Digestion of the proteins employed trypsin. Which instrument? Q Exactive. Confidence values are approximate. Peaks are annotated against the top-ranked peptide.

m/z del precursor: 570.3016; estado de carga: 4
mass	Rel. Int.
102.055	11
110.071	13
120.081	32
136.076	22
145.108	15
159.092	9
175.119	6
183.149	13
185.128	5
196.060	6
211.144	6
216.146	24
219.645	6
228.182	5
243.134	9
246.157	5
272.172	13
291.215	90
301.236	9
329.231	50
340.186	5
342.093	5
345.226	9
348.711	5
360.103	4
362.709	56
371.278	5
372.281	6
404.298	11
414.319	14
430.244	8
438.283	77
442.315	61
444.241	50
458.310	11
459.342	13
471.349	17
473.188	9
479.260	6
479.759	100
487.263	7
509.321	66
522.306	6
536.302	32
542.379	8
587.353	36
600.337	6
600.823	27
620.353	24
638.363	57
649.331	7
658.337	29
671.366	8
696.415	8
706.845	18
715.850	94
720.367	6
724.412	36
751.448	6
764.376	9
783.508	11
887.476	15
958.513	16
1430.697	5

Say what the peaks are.
291.215 (y1) | 438.283 (y2) | 219.645 (y2++) | 509.321 (y3) | 638.363 (y4) | 751.448 (y5) | 246.157 (b1) | 345.226 (b2) | 458.310 (b3) | 587.353 (b4) | 724.412 (b5) | 362.709 (b5++) | 887.476 (b6) | 444.241 (b6++) | 958.513 (b7) | 479.759 (b7++) | 536.302 (b8++) | 600.823 (b9++) | 658.337 (b10++) | 1430.697 (b11) | 715.850 (b11++) | 764.376 (b12++) | 620.353 (y4-H2O) | 649.331 (b10-H2O++) | 706.845 (b11-H2O++) | 696.415 (a5) | 183.149 (int. PL-CO) | 185.128 (int. AL) | 211.144 (int. PL) | 243.134 (int. LE) | 340.186 (int. PLE) | 342.093 (int. EDD-H2O) | 360.103 (int. EDD) | 473.188 (int. LEDD) | 479.260 (int. VLEH) | 102.055 (Imm-E) | 110.071 (Imm-H) | 120.081 (Imm-F) | 136.076 (Imm-Y) | 145.108 (cleaved tag)

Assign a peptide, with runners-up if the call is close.
[iTRAQ4plex]-TVLEHYALEDDPLEAFK[iTRAQ4plex] - 0.99